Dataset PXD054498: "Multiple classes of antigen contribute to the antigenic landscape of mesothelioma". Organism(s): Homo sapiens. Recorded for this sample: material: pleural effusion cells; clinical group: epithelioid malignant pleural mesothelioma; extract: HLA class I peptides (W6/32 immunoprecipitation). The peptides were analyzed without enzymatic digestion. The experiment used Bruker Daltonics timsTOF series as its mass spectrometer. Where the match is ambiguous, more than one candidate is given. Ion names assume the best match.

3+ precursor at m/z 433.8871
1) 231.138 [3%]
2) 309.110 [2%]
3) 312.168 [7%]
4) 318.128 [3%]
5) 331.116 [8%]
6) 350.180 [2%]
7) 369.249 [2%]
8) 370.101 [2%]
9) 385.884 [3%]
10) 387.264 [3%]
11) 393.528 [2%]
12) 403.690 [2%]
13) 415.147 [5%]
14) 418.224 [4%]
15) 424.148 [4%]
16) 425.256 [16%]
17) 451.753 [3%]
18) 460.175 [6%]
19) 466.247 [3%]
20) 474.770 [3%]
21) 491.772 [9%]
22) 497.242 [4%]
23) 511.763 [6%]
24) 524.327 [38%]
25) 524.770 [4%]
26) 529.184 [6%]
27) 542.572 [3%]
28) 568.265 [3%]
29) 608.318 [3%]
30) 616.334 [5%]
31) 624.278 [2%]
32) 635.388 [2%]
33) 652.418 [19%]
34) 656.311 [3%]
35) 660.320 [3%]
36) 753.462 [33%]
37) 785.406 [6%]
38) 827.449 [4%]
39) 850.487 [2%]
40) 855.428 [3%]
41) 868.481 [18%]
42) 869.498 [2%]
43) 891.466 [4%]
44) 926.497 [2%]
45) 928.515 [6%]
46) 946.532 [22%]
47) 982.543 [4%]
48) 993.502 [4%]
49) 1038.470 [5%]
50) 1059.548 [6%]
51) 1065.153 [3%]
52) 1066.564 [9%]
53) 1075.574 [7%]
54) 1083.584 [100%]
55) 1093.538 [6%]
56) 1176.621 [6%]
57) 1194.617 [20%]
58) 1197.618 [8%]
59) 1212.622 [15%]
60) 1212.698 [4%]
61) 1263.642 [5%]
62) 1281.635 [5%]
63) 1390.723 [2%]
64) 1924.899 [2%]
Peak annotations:
312.168 → y2
318.128 → b3
331.116 → TND internal
415.147 → b4-NH3
425.256 → y3
491.772 → y8++
524.327 → y4
529.184 → b5-H2O
635.388 → y5-NH3
652.418 → y5
753.462 → y6
850.487 → y7-H2O
868.481 → y7
869.498 → y7 13C
982.543 → y8
1066.564 → y9-NH3
1083.584 → y9
1194.617 → y10-H2O
1212.622 → y10
Ranking:
- SETNDTKVLRH, probability 99%
Precursor mass error: -14.1 ppm; Share of listed intensity explained: 62%; Bond coverage: 9 of 10; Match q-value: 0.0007; Protein's organism: Homo sapiens; Observed mass: 1298.639 Da; Order not shown by the fragments: R10-H11